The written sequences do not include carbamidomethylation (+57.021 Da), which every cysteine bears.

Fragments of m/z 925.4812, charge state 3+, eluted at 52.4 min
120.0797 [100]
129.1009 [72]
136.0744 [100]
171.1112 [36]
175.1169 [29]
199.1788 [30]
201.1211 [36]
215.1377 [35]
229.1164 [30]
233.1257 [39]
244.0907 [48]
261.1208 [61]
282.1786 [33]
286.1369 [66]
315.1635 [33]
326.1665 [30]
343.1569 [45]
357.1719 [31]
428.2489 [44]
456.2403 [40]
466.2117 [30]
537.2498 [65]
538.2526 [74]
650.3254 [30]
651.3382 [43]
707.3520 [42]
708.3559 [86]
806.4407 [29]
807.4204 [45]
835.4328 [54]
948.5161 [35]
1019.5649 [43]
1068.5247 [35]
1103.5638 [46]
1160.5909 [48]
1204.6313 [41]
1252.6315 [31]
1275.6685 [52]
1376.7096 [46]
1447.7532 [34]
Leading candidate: IGEGVIATSELADAATANAAIAADKFQR
Chance of being right: 0.90
Chemical formula: C119H196N34O42 | Calculated monoisotopic mass: 2773.4246 Da
Assignments:
  175.1169 y1 +R
  835.4328 y7
  948.5161 y8 +I
  1204.6313 y11 +NAA
  1275.6685 y12 +A
  1376.7096 y13 +T
  1447.7532 y14 +A
  171.1112 b2 +IG
  357.1719 b4 +EG
  456.2403 b5 +V
  428.2489 a5
  244.0907 internal GEG
  286.1369 internal EGV
  315.1635 internal ADK
  343.1569 internal GEGV
  120.0797 immonium F

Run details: Recorded for this sample: organism: human gut metagenome; material: feces (ex vivo cultured gut microbiota). Protease used: trypsin. Precursors were fragmented using HCD; instrument: Orbitrap Exploris 480.